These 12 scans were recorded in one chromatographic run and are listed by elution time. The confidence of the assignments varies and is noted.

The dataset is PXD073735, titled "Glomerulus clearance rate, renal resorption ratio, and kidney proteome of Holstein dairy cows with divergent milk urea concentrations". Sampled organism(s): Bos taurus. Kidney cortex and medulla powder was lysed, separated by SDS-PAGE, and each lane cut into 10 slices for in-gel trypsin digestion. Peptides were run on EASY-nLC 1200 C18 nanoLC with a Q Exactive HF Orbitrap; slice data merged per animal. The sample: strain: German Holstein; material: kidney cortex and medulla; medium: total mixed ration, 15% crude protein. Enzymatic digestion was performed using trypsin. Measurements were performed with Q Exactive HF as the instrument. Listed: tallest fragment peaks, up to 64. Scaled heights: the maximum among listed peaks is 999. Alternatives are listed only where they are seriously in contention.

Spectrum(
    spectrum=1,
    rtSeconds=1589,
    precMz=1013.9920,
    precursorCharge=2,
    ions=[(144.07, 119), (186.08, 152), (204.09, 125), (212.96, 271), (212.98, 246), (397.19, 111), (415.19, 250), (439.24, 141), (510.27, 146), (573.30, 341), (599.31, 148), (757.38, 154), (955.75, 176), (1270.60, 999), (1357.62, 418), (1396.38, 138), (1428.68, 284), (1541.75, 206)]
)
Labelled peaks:
- 415.19: b6
- 573.30: y7
- 599.31: b8
- 757.38: b10
- 1270.60: y16
- 1428.68: y18
- 1541.75: y19
Match: AASGGAALASPGPGSGSGTPAGSGGK
Match confidence: toss-up

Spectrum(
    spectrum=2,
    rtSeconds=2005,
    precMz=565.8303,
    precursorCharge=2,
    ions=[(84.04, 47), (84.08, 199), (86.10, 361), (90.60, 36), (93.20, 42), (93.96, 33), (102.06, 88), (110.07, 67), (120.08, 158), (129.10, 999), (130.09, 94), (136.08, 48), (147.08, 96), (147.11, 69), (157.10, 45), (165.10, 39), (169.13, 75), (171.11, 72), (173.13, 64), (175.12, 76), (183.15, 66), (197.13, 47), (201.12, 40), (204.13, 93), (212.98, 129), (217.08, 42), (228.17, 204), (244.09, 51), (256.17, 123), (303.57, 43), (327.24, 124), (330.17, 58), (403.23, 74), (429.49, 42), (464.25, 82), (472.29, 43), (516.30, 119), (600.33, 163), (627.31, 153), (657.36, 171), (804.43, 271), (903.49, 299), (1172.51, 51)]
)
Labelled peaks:
- 84.04: imm. E-H2O
- 84.08: imm. K-NH3
- 86.10: imm. L/I
- 102.06: imm. E
- 120.08: imm. F
- 129.10: y1-H2O
- 130.09: y1-NH3
- 147.11: y1
- 171.11: int(GI)
- 204.13: y2
- 228.17: b2
- 327.24: b3
- 516.30: y10++
- 600.33: y6
- 657.36: y7
- 804.43: y8
- 903.49: y9
Match: VKVFGPGIEGK
Match confidence: near certain
Precursor mass error: -3.1 ppm; Cleavages seen: 7 of 10; From protein: Filamin B (FLNB, E1BKX7); Taxon: Bos taurus; Order not shown by the fragments: P6-E9

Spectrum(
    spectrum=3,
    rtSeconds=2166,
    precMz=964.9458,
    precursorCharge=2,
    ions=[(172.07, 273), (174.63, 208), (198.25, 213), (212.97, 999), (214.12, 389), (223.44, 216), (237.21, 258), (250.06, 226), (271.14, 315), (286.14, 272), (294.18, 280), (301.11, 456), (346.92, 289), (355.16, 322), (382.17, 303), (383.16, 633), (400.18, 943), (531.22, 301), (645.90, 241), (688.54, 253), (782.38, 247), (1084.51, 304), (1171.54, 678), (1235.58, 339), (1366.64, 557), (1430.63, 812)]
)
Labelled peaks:
- 172.07: int(NG)
- 214.12: b2
- 271.14: b3
- 286.14: int(GEV)
- 294.18: y2
- 301.11: int(NGE)
- 382.17: b4-H2O
- 383.16: b4-NH3
- 400.18: b4
- 782.38: y6
- 1084.51: y9
- 1171.54: y10
- 1366.64: y12-CH4SO
- 1430.63: y12
Match: VNGEVMQSSNTNQM(ox)VFK
Match confidence: near certain
Precursor mass error: +0.1 ppm; Cleavages seen: 8 of 16; From protein: Oxaloacetate tautomerase FAHD2A, mitochondrial (FAHD2A, F1MLX0); Taxon: Bos taurus; Order not shown by the fragments: V1-N2, M6-Q7, S9-T11, N12-V15, F16-K17

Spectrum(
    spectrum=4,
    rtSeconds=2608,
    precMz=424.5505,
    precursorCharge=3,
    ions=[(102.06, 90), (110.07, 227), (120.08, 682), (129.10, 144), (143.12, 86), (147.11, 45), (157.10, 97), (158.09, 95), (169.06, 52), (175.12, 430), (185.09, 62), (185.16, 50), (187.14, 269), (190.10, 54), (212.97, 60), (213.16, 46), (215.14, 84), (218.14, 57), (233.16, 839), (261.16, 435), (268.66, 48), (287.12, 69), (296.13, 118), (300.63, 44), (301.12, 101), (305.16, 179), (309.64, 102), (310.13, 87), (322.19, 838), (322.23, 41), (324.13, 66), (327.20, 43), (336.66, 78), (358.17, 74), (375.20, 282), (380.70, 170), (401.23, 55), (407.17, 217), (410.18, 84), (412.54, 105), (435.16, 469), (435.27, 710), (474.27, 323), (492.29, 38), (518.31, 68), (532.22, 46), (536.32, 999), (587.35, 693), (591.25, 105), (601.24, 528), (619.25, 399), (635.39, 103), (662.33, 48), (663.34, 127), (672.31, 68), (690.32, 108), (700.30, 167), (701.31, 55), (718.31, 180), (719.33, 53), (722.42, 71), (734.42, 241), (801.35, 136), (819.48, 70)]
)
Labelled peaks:
- 102.06: a1
- 110.07: imm. H
- 120.08: imm. F
- 157.10: int(PS-CO)
- 158.09: y1-NH3
- 169.06: b2-H2O
- 175.12: y1
- 185.09: int(PS)
- 187.14: int(TL-CO)
- 215.14: int(TL)
- 218.14: y3++
- 233.16: int(LF-CO)
- 261.16: int(LF)
- 268.66: y4++
- 305.16: y2-NH3
- 310.13: b6-H2O++
- 322.19: y2
- 324.13: int(GEH)
- 401.23: y7-H2O++
- 410.18: b8-H2O++
- 435.16: b4-H2O
- 435.27: y3
- 518.31: y4-H2O
- 532.22: b5-H2O
- 536.32: y4
- 619.25: b6-H2O
- 635.39: y5
- 718.31: b7-H2O
- 722.42: y6
- 819.48: y7
Match: EGEHPSVTLFR
Match confidence: near certain
Precursor mass error: -0.7 ppm; Cleavages seen: 7 of 10; From protein: N-acyl-aliphatic-L-amino acid amidohydrolase (ACY1, F6REA4); Taxon: Bos taurus; Order not shown by the fragments: E1-H4

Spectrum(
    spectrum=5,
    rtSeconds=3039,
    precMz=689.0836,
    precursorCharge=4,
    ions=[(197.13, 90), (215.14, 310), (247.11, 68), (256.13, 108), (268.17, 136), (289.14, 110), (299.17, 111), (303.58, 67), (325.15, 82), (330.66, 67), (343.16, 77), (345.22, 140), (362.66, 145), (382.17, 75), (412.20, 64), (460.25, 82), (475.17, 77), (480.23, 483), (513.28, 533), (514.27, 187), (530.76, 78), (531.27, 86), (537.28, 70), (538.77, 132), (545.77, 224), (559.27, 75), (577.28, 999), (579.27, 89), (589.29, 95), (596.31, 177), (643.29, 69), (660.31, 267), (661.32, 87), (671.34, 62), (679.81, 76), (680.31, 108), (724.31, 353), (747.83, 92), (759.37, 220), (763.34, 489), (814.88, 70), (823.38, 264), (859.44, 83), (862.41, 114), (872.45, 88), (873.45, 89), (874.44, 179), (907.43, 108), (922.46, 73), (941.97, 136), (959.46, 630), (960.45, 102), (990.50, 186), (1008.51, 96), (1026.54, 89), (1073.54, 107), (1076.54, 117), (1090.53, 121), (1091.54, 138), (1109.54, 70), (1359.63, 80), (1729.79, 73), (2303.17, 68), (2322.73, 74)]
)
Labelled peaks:
- 197.13: b2-H2O
- 215.14: b2
- 247.11: int(VM(ox))
- 256.13: int(SPA)
- 268.17: int(PAV)
- 289.14: y5++
- 330.66: y6-CH4SO++
- 343.16: int(SSPA)
- 362.66: y6++
- 412.20: y7++
- 513.28: b5-H2O
- 531.27: b5
- 545.77: y10++
- 559.27: y5-H2O
- 577.28: y5
- 589.29: y11++
- 679.81: b12-H2O++
- 680.31: b12-NH3++
- 724.31: y6
- 759.37: y15-H2O++
- 823.38: y7
- 907.43: b17-H2O++
- 922.46: y8
- 1026.54: y10-CH4SO
- 1090.53: y10
- 1091.54: y10 isotope
- 1359.63: b12-NH3
Match: TITSQWKEEDASLSSPAVVM(ox)PTM(ox)GR
Match confidence: very likely
Precursor mass error: +0.2 ppm; Cleavages seen: 8 of 24; From protein: Methylmalonate-semialdehyde/malonate-semialdehyde dehydrogenase [acylating], mitochondrial (ALDH6A1, Q07536); Taxon: Bos taurus; Order not shown by the fragments: T1-I2, T3-Q5, W6-S14, P16-A17, P21-R25
Probable co-eluting peptide: NALVSHLDGTTPVC(pam)EDIGR [z=3] - b3 299.17, y3 345.22, y4 460.25, y6 763.34, y7 862.41, y8 959.46, b10 1008.51

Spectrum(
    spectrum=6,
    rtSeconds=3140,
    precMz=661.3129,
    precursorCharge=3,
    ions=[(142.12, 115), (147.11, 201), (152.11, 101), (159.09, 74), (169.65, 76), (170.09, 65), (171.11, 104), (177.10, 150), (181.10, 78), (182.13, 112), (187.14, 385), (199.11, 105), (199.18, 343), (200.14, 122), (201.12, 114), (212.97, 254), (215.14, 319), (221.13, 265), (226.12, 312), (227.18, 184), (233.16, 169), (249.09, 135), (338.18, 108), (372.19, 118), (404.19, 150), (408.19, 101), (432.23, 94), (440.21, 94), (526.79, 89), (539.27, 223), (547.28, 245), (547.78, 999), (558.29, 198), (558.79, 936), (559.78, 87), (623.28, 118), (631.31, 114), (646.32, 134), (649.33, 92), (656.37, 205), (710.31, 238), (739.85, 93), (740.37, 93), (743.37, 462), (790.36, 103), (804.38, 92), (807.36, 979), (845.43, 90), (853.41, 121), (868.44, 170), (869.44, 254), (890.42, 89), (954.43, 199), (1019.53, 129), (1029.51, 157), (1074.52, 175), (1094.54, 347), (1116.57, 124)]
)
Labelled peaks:
- 147.11: y1
- 187.14: a2
- 215.14: b2
- 372.19: y7-CH4SO++
- 404.19: y7++
- 408.19: y3
- 623.28: y5
- 646.32: y6-CH4SO
- 710.31: y6
- 743.37: y7-CH4SO
- 807.36: y7
- 954.43: y8
Match: LTYSTTLTM(ox)FPSTNNM(ox)K
Match confidence: very likely
Precursor mass error: -0.2 ppm; Cleavages seen: 7 of 16; Order not shown by the fragments: L1-T2, Y3-M9, T13-N14, N15-M16

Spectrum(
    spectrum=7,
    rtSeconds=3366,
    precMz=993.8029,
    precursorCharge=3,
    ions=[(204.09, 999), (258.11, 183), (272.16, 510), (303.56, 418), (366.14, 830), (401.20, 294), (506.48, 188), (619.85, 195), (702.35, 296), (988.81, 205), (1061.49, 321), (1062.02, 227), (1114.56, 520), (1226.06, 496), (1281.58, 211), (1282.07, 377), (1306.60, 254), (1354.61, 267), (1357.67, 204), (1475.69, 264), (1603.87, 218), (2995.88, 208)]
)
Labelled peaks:
- 272.16: b3
- 401.20: b4
- 1061.49: y19++
- 1226.06: y23++
- 1281.58: y24-NH3++
- 1354.61: y25++
- 1357.67: y12
Match: TGIEQGSNAGYLSESQTFGELAM(ox)TKESK
Match confidence: toss-up

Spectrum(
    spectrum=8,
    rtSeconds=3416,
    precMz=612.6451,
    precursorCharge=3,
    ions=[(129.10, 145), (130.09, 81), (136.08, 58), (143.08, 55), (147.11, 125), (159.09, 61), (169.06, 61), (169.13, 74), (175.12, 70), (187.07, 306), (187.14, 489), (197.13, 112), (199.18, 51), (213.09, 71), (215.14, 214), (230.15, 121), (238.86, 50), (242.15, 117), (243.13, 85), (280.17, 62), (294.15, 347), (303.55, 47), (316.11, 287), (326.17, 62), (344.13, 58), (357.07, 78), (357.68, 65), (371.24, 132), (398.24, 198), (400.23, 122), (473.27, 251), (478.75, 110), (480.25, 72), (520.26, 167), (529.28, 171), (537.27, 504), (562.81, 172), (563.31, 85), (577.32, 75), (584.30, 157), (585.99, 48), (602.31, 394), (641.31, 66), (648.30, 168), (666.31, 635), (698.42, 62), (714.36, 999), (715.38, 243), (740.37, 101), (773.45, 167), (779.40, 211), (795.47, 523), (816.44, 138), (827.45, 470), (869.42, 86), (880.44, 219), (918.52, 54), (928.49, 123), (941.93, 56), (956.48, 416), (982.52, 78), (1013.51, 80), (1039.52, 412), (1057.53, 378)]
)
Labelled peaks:
- 129.10: y1-H2O
- 130.09: y1-NH3
- 147.11: y1
- 169.06: int(EG-H2O)
- 187.07: int(EG)
- 187.14: a2
- 197.13: b2-H2O
- 215.14: b2
- 230.15: y2-CH4SO
- 243.13: int(IE)
- 294.15: y2
- 344.13: int(PMD)
- 357.68: b6++
- 371.24: b3
- 473.27: y5-CH4SO
- 478.75: b8++
- 480.25: y4
- 520.26: b9-H2O++
- 529.28: b9++
- 537.27: y5
- 602.31: y6-CH4SO
- 648.30: y6-H2O
- 666.31: y6
- 714.36: b6
- 779.40: y7
- 816.44: y8-CH4SO
- 827.45: b7
- 880.44: y8
- 928.49: a8
- 956.48: b8
- 1039.52: b9-H2O
- 1057.53: b9
Match: TIRPMDIETIEGSVM(ox)K
Match confidence: near certain
Precursor mass error: -1.9 ppm; Cleavages seen: 11 of 15; From protein: Pyruvate dehydrogenase E1 component subunit beta, mitochondrial (PDHB, P11966); Taxon: Bos taurus; Order not shown by the fragments: T1-I2, P4-D6, S13-V14

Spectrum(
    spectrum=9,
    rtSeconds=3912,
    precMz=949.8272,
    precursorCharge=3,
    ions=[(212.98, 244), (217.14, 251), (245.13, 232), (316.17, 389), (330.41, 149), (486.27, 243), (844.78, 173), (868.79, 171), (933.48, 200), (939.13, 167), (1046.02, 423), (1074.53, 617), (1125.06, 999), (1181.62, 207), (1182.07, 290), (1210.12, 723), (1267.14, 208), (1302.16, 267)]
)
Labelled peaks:
- 217.14: a2
- 245.13: b2
- 316.17: b3
- 486.27: b5
- 844.78: y24+++
- 1046.02: y19++
- 1074.53: y20++
- 1125.06: y21++
- 1181.62: y22++
- 1210.12: y23++
- 1302.16: y25++
Match: MLALGITGPEGHELSRPEAVEAEATLR
Match confidence: very likely
Precursor mass error: +0.0 ppm; Cleavages seen: 7 of 26; From protein: Dihydropyrimidinase (DPYS, E1BFN6); Taxon: Bos taurus; Order not shown by the fragments: M1-L2, P9-R27

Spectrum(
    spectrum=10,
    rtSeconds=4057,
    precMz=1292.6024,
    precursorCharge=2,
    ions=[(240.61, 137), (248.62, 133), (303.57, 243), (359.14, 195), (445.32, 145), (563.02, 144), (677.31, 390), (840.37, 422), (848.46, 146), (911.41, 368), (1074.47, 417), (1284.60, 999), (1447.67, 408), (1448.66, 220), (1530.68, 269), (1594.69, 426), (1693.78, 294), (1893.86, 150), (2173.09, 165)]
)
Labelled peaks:
- 359.14: b4-H2O
- 677.31: y6
- 840.37: y7
- 911.41: y8
- 1074.47: y9
- 1284.60: y11
- 1447.67: y12
- 1594.69: y13
- 1693.78: y14
- 1893.86: y16
Match: SAMSVQSSLVM(ox)YPIYAYGSEEQK
Match confidence: very likely
Precursor mass error: +1.1 ppm; Cleavages seen: 9 of 22; From protein: Glutaryl-CoA dehydrogenase, mitochondrial (GCDH, Q2KHZ9); Taxon: Bos taurus; Order not shown by the fragments: S1-S7, S8-L9, P13-I14, G18-K23

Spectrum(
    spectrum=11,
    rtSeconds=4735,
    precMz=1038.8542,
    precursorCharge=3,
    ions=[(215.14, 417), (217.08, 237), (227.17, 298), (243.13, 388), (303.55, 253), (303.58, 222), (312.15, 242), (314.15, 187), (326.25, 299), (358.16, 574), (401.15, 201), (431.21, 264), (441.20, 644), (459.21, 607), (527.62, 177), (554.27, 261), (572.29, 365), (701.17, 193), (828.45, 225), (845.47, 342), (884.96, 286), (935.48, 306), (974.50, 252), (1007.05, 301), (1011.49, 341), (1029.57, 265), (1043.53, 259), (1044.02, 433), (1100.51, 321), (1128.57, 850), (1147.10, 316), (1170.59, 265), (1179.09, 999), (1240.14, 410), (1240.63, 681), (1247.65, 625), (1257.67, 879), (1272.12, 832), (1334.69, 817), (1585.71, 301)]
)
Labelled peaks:
- 215.14: a2
- 217.08: int(DT)
- 243.13: b2
- 358.16: b3
- 431.21: a4
- 441.20: b4-H2O
- 459.21: b4
- 554.27: b5-H2O
- 572.29: b5
- 828.45: y8-NH3
- 845.47: y8
- 884.96: y16++
- 935.48: y17++
- 1043.53: y19++
- 1128.57: y21++
- 1147.10: y22-CH4SO++
- 1170.59: y22-NH3++
- 1179.09: y22++
- 1240.14: y23-CH4SO++
- 1240.63: y23-CH4SO++ isotope
- 1257.67: y12
- 1272.12: y23++
Match: LEDTLWTGLTDTHVQM(ox)PMAITAENLAVK
Match confidence: very likely
Precursor mass error: -0.2 ppm; Cleavages seen: 11 of 27; From protein: 3-ketoacyl-CoA thiolase, mitochondrial (ACAA2, Q3T0R7); Taxon: Bos taurus; Order not shown by the fragments: L1-E2, G8-L9, T10-D11, H13-M16, P17-I20, T21-K28

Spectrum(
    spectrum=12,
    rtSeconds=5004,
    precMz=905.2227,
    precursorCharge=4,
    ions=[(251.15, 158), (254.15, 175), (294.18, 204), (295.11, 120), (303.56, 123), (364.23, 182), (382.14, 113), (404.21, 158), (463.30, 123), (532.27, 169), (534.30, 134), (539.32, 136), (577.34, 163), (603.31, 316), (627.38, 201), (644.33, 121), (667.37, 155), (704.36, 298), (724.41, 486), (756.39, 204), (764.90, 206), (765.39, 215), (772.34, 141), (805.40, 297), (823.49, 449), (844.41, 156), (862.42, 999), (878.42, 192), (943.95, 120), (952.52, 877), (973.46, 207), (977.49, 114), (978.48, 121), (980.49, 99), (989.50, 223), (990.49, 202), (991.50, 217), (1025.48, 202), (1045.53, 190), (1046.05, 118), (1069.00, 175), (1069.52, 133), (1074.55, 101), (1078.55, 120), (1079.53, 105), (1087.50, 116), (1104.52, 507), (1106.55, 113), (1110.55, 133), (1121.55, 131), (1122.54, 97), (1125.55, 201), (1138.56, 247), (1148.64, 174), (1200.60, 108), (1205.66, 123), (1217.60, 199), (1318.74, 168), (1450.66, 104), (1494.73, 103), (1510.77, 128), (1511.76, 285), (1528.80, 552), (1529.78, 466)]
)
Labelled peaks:
- 251.15: b2
- 254.15: int(PVG)
- 295.11: int(M(ox)F)
- 364.23: b3
- 382.14: int(SM(ox)F)
- 404.21: y3
- 463.30: b4
- 532.27: y4
- 539.32: int(PTLLN)
- 577.34: b5
- 603.31: y5
- 644.33: int(PVGLNY)
- 667.37: int(PTLLNQ)
- 704.36: y6
- 724.41: b6
- 756.39: y14-NH3++
- 764.90: y14++
- 805.40: y7
- 823.49: b7
- 844.41: y8-H2O
- 862.42: y8
- 952.52: b8
- 973.46: y9-NH3
- 980.49: b17-NH3++
- 990.49: y9
- 1045.53: b18++
- 1087.50: y10-NH3
- 1104.52: y10
- 1148.64: b10
- 1200.60: y11-NH3
- 1205.66: b11
- 1217.60: y11
- 1318.74: b12
- 1510.77: y14-H2O
- 1511.76: y14-NH3
- 1528.80: y14
Match: LHLVNFVEPVGLNYSM(ox)FIPTLLNQGTTAQQEK
Match confidence: near certain
Precursor mass error: +0.5 ppm; Cleavages seen: 20 of 31; From protein: Peroxisomal acyl-coenzyme A oxidase 1 (ACOX1, Q3SZP5); Taxon: Bos taurus; Order not shown by the fragments: L1-H2, P9-V10, N13-I18, P19-L21, Q30-K32